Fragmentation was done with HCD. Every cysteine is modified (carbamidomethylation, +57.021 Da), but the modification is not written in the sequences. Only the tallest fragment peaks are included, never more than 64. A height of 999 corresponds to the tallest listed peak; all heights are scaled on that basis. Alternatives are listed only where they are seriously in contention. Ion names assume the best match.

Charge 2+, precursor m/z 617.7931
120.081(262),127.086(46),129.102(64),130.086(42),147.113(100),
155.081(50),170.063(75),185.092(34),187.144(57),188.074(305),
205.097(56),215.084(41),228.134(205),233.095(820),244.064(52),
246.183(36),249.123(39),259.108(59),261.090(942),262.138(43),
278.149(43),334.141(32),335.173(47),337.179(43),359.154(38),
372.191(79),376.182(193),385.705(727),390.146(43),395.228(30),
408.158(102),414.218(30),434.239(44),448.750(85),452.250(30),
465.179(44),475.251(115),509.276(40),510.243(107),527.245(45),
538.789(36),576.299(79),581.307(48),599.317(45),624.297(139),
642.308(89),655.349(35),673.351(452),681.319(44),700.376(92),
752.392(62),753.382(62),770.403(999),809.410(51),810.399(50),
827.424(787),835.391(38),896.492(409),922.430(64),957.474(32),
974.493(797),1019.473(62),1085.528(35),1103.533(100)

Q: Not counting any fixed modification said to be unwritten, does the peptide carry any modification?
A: None.

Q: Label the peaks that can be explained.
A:
y7 770.403
b2 261.090
a2 233.095
y9 974.493
y8 827.424
y7 2+ 385.705
y6 673.351
imm. F 120.081
y3 376.182
int PPTVND 624.297
y4 475.251
b3 408.158
y10 1103.533
y1 147.113
y5 576.299
y1-H2O 129.102
y7-H2O 752.392
y7-NH3 753.382
int FG 205.097
y8-H2O 809.410
int GP 155.081
y8-NH3 810.399
int GP-CO 127.086
int PTVND 527.245
b4 465.179
b3-H2O 390.146
y6 2+ 337.179
y2 262.138
y1-NH3 130.086
y3-NH3 359.154
y10-H2O 1085.528
y9-NH3 957.474
int EFG 334.141
y8 2+ 414.218
int PPTV 395.228

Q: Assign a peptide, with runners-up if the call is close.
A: MEFGPPTVNDK (high)

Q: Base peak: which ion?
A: m/z 770.403 represents y7, namely the last 7 residues (PPTVNDK), charge 1+.